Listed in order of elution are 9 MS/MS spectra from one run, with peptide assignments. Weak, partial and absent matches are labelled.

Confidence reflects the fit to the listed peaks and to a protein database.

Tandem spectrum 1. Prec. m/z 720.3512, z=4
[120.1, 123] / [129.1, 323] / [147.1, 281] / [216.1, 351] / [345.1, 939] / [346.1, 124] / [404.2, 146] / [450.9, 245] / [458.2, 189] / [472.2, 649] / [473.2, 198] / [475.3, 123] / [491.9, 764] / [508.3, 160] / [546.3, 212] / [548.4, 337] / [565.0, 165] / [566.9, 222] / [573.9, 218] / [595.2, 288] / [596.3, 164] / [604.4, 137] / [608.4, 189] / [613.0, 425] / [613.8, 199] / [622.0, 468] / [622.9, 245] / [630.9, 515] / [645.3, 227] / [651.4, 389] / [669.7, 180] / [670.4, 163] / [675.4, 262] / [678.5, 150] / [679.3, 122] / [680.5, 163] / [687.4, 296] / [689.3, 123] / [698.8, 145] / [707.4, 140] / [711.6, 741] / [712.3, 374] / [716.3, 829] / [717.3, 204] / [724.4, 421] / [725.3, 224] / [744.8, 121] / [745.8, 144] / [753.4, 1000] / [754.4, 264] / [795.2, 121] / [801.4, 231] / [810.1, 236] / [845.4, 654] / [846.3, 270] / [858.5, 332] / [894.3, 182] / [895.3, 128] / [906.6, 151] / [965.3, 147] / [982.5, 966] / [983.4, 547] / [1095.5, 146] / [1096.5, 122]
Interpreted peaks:
753.4: y14(2+)
472.2: y4
630.9: b11(2+)
622.0: b17(3+) or b11-18(2+)
651.4: y12(2+)
687.4: y6
450.9: y8(2+) or b8-18(2+)
810.1: y15(2+)
801.4: y7
573.9: b10(2+)
473.2: y4 iso1
670.4: y6-17
120.1: imm. F
Peptide: ESLSHLHNNNNIGFGNDDVNSKPVTR
Probability: 0.90

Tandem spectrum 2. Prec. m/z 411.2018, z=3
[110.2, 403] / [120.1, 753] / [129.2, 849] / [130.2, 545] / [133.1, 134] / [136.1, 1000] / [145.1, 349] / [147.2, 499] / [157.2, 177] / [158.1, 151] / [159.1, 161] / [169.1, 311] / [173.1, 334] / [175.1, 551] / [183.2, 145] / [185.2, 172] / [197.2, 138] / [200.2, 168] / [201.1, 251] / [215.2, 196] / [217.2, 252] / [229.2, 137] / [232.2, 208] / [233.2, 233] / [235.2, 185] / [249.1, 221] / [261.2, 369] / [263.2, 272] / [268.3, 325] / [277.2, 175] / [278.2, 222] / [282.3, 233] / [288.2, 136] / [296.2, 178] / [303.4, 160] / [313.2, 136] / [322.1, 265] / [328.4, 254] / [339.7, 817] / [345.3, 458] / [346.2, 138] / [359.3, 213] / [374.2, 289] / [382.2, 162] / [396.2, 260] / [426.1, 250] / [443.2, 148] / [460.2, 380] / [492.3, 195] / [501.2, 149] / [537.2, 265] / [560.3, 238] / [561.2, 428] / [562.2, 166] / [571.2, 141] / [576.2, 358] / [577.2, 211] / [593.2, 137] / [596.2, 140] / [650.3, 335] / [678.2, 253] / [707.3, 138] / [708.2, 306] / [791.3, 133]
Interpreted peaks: no assignments
Peptide: no confident match

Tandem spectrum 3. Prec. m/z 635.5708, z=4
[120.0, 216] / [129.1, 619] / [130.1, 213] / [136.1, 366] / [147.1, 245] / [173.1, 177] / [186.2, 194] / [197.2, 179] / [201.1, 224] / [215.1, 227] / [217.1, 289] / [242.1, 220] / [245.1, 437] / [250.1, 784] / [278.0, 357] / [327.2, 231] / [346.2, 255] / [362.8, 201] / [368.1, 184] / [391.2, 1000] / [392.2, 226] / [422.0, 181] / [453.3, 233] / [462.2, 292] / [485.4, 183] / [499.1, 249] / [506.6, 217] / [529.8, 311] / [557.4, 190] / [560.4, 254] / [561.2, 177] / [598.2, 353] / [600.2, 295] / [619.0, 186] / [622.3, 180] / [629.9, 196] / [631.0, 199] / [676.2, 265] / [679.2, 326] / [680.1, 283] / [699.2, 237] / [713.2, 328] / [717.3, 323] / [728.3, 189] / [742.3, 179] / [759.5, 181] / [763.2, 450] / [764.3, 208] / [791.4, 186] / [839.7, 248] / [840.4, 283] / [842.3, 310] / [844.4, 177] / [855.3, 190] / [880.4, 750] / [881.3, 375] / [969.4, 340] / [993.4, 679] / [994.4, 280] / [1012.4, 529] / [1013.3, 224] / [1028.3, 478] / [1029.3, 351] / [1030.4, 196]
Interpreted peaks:
129.1: y1-18
1012.4: y9
969.4: b9
713.2: y6
679.2: y12(2+)
600.2: y5
147.1: y1
453.3: y12(3+)
1013.3: y9 iso1
242.1: b2
506.6: y9(2+)
120.0: imm. F
557.4: y10(2+)
855.3: b8
485.4: b9(2+) or y13-18(3+)
Peptide: KLPTQDTANVNPFTPDSLMAHNK
Probability: 0.90

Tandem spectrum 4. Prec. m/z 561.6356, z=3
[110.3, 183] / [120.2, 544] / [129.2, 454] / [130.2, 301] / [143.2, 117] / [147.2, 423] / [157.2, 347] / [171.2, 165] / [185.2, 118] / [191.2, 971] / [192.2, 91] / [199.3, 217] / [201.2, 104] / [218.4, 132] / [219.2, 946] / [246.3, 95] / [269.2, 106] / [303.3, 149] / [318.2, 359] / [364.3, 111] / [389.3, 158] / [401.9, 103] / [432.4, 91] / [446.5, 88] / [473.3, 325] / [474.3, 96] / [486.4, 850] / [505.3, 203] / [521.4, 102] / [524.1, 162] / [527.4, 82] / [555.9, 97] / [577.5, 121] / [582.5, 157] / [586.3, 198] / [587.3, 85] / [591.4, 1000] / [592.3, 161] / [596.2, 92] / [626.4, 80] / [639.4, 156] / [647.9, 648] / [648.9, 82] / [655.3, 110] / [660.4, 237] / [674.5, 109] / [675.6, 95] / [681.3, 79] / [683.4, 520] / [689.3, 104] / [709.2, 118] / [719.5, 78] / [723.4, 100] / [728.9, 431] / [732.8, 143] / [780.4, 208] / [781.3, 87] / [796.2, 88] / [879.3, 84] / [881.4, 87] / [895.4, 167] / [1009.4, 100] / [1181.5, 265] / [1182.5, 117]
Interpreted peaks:
486.4: y11(3+)
129.2: y1-18
728.9: y11(2+)
147.2: y1
660.4: y10(2+)
199.3: a2
110.3: imm. H
524.1: y12(3+)
364.3: b3
689.3: y5
401.9: y6(2+)
555.9: parent-18(3+)
246.3: y2
432.4: y3
881.4: b7
626.4: b10(2+)
719.5: b11(2+)
Peptide: LLHMEQELKEWVK
Probability: 0.90

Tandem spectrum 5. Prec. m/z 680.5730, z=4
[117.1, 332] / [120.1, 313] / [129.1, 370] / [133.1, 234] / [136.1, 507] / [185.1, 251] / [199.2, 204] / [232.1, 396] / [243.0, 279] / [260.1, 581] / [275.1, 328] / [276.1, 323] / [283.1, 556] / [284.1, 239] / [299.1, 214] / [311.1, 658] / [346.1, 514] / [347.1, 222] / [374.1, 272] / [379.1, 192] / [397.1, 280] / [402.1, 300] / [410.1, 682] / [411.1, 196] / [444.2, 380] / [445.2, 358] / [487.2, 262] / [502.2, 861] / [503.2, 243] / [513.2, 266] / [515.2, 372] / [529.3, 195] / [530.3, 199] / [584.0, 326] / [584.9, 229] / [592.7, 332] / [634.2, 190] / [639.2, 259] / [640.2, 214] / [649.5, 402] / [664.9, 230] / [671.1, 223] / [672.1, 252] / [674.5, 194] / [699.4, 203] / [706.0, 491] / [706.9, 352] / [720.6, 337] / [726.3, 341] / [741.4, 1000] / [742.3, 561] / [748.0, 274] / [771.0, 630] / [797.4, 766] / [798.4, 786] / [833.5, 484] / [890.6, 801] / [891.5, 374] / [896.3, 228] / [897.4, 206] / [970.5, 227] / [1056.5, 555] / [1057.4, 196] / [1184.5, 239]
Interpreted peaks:
410.1: b3
311.1: b2
771.0: y20(3+)
283.1: a2
1056.5: b9 or y18(2+)
136.1: imm. Y
129.1: y1-18
275.1: y2
120.1: imm. F
513.2: y8(2+)
411.1: b3 iso1
634.2: y5
Peptide: M[Oxidation]YVPTMIFGHLLTSSNYNDDEKK
Probability: 0.90

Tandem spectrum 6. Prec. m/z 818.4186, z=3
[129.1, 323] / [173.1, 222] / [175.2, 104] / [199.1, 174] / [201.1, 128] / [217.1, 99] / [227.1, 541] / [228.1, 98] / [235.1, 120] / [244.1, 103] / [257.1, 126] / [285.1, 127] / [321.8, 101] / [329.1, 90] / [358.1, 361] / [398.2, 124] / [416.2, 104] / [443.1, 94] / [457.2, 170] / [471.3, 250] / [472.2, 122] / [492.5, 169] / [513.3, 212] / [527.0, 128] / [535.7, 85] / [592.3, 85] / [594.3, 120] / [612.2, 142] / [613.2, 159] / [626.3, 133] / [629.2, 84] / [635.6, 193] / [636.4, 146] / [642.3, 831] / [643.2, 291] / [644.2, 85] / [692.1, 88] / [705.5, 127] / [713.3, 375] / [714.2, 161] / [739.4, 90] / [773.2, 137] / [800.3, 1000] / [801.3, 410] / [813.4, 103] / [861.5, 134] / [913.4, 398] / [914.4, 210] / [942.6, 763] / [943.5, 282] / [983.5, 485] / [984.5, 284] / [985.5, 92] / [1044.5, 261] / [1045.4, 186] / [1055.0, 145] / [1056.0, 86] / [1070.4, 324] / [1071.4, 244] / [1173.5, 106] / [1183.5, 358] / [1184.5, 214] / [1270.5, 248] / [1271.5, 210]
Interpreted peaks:
800.3: y7
642.3: y5
801.3: y7 iso1
913.4: y8
713.3: y6
1183.5: b10
1070.4: b9
643.2: y5 iso1
1044.5: y9
1270.5: y11
1071.4: b9 iso1
1184.5: b10 iso1
914.4: y8 iso1
1271.5: y11 iso1
635.6: y11(2+)
1045.4: y9 iso1
457.2: y8(2+)
714.2: y6 iso1
612.2: b5
705.5: b12(2+)
285.1: b2 or y2-18
257.1: a2
398.2: b3 or y3-18
594.3: b5-18
1173.5: y10
175.2: y1
416.2: y3
813.4: b7
321.8: y5(2+)
535.7: b9(2+)
592.3: b10(2+)
Peptide: FHLTLSNEQLPEMISAPELQR
Probability: 0.99

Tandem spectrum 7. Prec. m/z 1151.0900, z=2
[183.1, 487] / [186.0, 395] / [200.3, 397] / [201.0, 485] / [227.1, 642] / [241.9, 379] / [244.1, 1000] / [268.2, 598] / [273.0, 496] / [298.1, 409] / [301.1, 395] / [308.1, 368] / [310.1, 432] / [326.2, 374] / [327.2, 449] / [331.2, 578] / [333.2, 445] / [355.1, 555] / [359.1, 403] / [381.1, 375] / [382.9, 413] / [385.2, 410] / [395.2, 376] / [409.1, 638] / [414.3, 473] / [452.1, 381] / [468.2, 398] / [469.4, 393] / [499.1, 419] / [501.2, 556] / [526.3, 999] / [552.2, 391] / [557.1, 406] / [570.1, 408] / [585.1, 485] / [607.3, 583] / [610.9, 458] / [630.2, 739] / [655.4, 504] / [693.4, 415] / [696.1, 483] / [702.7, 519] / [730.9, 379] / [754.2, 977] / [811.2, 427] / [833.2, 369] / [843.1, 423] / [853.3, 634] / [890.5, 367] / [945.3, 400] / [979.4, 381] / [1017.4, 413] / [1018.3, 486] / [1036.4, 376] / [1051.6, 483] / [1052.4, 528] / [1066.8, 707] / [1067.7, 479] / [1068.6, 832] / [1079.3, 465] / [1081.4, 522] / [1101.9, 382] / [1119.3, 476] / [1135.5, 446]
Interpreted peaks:
244.1: y2
526.3: y6
754.2: y8
853.3: y9
1081.4: y11
655.4: y7
1018.3: b9-18
414.3: b4
301.1: y3
1036.4: b9
Peptide: LVSNADC[Carbamidomethyl]YLIADLVVEGPAGPK
Probability: 0.90

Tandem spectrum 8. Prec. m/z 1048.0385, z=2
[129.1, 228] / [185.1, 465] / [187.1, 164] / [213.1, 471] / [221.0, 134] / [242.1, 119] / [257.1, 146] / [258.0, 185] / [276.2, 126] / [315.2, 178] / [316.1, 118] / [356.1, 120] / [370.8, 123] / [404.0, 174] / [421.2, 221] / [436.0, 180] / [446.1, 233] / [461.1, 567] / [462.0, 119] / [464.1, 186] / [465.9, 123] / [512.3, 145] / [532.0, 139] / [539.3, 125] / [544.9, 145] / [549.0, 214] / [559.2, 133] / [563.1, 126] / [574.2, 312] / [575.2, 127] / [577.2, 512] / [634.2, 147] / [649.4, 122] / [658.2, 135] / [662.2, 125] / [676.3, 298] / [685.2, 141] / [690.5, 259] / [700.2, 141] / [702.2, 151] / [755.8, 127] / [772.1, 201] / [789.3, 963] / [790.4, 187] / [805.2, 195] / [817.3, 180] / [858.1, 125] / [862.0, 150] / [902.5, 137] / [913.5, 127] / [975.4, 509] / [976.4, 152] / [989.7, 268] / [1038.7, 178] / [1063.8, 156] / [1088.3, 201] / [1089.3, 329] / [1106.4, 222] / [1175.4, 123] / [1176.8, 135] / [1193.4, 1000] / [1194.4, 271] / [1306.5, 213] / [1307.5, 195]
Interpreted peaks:
1193.4: y10
789.3: b7 or y7
461.1: y4
975.4: y8
213.1: b2
185.1: a2
574.2: y5
676.3: b6
1194.4: y10 iso1
1106.4: y9
1306.5: y11 or b11
258.0: y2-17
404.0: y3
976.4: y8 iso1
702.2: y6
257.1: y2-18
685.2: y6-17
902.5: b8
658.2: b6-18
575.2: y5 iso1
1175.4: y10-18
462.0: y4 iso1
Peptide: VLMGFQILSMWSQLGEQK
Probability: 0.99

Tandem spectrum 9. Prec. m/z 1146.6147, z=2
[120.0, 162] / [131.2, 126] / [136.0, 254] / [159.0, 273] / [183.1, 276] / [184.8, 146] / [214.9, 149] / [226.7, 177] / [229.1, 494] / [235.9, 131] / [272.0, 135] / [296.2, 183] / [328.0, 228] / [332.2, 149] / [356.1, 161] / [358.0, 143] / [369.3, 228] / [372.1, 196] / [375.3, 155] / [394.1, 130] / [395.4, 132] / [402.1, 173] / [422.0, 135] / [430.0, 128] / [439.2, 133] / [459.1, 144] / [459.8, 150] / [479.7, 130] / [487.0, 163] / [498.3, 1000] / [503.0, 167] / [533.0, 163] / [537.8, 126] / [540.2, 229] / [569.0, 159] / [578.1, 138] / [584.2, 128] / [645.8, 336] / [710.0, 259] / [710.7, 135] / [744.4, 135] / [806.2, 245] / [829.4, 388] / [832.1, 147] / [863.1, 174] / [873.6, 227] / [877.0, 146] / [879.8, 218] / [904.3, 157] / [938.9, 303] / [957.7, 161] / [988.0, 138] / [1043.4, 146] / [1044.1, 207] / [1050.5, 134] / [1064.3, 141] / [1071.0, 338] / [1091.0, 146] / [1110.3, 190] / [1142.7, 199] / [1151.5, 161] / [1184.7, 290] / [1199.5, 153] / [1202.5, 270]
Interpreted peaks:
498.3: y4
229.1: b2
829.4: y7
1071.0: y9
1184.7: y10
540.2: b5-18
328.0: b3
120.0: imm. F
957.7: y8
Peptide: DIVTESSQTFNLQAFIPLLR
Probability: 0.90

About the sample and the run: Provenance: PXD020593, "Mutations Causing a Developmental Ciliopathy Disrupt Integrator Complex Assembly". The study covers Drosophila melanogaster and Homo sapiens. Digestion: trypsin. Source instrument: Orbitrap Fusion. The fragment scans are low resolution (about ±0.5 m/z).